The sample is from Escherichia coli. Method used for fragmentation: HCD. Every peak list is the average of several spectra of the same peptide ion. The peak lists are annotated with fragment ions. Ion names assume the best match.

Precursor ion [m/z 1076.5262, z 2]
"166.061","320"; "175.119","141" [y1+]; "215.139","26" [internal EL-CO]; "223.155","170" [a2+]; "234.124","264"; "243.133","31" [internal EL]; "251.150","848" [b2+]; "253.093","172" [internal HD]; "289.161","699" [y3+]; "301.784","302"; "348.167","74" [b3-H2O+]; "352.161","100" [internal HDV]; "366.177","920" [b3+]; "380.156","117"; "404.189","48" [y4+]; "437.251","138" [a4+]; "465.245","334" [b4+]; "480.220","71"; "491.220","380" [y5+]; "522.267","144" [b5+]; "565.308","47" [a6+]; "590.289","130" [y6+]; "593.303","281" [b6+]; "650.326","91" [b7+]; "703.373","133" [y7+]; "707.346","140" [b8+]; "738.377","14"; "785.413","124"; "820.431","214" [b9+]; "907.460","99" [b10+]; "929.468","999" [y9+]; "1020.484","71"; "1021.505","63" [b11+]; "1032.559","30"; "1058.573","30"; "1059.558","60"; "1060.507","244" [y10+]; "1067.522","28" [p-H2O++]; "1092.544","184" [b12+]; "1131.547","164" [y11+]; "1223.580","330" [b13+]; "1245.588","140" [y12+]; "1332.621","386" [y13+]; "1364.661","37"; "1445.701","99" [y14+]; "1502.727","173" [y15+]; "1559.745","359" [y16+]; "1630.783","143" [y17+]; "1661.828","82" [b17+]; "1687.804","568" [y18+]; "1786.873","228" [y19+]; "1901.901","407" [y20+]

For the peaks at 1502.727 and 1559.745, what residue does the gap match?
Observed 57.018, residue mass 57.021, matched to glycine (G).

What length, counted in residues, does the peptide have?
22 residues in total.

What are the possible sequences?
IHDVGAGGLSNAMPELVSDGGR
Estimated confidence: 99%